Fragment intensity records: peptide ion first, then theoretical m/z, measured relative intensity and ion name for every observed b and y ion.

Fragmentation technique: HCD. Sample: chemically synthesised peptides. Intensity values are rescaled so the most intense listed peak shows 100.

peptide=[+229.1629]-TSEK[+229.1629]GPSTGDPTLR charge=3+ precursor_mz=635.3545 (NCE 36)
175.119 12 y1
331.218 2 b1
418.250 1 b2
452.779 2 b4++
481.290 3 b5++
486.303 78 y4
547.292 2 b3
573.332 3 b7++
623.856 2 b8++
652.367 2 b9++
679.385 2 y11++
709.880 100 b10++
758.406 1 b11++
787.423 4 y13++
808.930 4 b12++
865.472 3 b13++
943.484 2 y9
1000.506 3 y10

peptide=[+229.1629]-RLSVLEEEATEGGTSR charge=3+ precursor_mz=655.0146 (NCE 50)
175.119 100 y1
193.639 38 b1++
250.181 11 b2++
262.151 23 y2
293.697 66 b3++
343.232 23 b4++
363.199 7 y3
386.271 52 b1
399.774 28 b5++
420.220 14 y4
464.295 54 b6++
477.242 78 y5
499.355 8 b2
528.816 27 b7++
586.387 39 b3
593.337 18 b8++
606.284 23 y6
628.856 3 b9++
685.456 32 b4
689.328 3 y13++
707.332 19 y7
778.369 14 y8
798.540 14 b5
907.412 6 y9
927.582 19 b6
1036.454 3 y10
1056.625 8 b7
1165.497 2 y11
1185.668 3 b8

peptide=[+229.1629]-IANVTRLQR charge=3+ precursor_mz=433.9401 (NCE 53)
175.119 74 y1
303.178 13 y2
343.254 100 b1
414.291 65 b2
416.262 16 y3
479.283 1 y8++
528.334 30 b3
627.403 3 b4
673.410 1 y5
728.450 1 b5

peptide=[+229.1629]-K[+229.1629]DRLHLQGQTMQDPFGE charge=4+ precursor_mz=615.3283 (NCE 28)
148.060 8 y1
205.082 14 y2
351.731 1 b2++
352.150 3 y3
449.203 15 y4
512.312 4 b9+++
545.995 15 b10+++
554.853 2 b5++
564.230 3 y5
589.675 11 b11+++
632.361 15 b12+++
670.703 100 b13+++
675.424 2 b7++
703.054 8 b14+++
752.077 2 b15+++
767.965 3 b9++
771.084 1 b16+++
818.488 3 b10++
884.009 3 b11++
948.038 2 b12++
1005.551 6 b13++

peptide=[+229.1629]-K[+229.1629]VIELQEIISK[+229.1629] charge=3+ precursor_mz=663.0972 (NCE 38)
288.700 1 y3++
294.218 11 b1++
343.752 27 b2++
376.276 30 y1
400.294 30 b3++
463.308 86 y2
464.815 100 b4++
521.357 41 b5++
576.392 60 y3
585.387 57 b6++
587.428 5 b1
649.908 85 b7++
686.497 4 b2
689.476 20 y4
706.450 17 b8++
762.992 3 b9++
799.581 3 b3
818.518 14 y5
928.623 8 b4
946.577 6 y6
1041.707 4 b5
1059.661 3 y7
1169.766 2 b6
1188.704 2 y8
1298.808 3 b7

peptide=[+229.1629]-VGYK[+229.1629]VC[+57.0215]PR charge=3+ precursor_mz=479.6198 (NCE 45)
175.119 100 y1
272.172 14 y2
329.239 9 b1
386.260 26 b2
432.202 6 y3
453.794 28 b4++
531.271 4 y4
549.323 9 b3
554.810 5 y7++
1051.592 4 y6

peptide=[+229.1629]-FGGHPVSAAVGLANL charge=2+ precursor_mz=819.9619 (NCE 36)
132.102 2 y1
246.145 6 y2
317.182 2 y3
377.239 2 b1
434.260 2 b2
456.250 39 b7++
491.282 10 b3
491.769 65 b8++
527.288 100 b9++
576.822 20 b10++
605.333 52 b11++
628.340 65 b4
661.875 5 b12++
697.393 2 b13++
725.393 4 b5
754.415 3 b14++
824.462 8 b6
911.494 5 b7
982.531 5 b8
1053.568 11 b9
1152.636 3 b10
1209.658 4 b11
1322.742 2 b12

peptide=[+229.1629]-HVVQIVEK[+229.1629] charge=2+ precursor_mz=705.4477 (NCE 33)
367.229 100 b1
376.276 48 y1
466.298 68 b2
505.318 21 y2
565.366 41 b3
604.387 39 y3
693.424 32 b4
717.471 22 y4
806.509 32 b5
845.529 50 y5
905.577 20 b6
944.598 75 y6
1034.620 23 b7
1043.666 40 y7

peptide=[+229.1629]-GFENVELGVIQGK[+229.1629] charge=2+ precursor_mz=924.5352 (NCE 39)
287.192 32 b1
376.276 52 y1
433.297 86 y2
434.260 26 b2
561.356 74 y3
563.303 63 b3
674.440 76 y4
677.346 100 b4
773.508 12 y5
776.414 50 b5
830.530 46 y6
905.457 89 b6
943.614 27 y7
1018.541 29 b7
1072.656 29 y8
1075.562 64 b8
1171.725 12 y9
1174.631 31 b9
1287.715 12 b10